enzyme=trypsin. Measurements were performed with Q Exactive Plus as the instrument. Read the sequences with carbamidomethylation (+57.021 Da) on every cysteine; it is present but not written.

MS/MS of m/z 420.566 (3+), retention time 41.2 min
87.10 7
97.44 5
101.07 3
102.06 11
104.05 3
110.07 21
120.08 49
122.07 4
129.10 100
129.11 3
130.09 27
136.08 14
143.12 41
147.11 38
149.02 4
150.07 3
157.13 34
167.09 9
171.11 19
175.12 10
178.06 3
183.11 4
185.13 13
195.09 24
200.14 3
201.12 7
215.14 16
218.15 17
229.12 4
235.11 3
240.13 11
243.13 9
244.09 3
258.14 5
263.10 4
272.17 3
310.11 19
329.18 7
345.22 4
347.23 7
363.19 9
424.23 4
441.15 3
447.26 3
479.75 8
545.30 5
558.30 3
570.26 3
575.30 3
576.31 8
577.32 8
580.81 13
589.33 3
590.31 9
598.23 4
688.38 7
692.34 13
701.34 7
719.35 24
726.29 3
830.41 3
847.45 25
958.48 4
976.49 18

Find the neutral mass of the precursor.
1258.676 Da. Working: subtract the proton mass 1.00728 from the m/z, then multiply by 3.

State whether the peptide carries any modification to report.
No, nothing to report.

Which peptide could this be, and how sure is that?
VALEKENESLK
Confidence in the match: almost certain

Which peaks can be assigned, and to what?
129.10 (y1-18), 143.12 (a2), 147.11 (y1), 130.09 (y1-17), 847.45 (y7), 719.35 (y6), 171.11 (b2), 976.49 (y8), 580.81 (y10^2), 102.06 (immonium E), 590.31 (y5), 479.75 (y8-18^2), 347.23 (y3), 701.34 (y6-18), 545.30 (y9^2), 958.48 (y8-18), 424.23 (y7^2)
Further peaks fit a co-eluting peptide: GHDMKIEVEAK, charge 3, m/z 419.55; its peaks: 195.09 (b2), 218.15 (y2), 310.11 (b3), 441.15 (b4), 575.30 (y5), 688.38 (y6)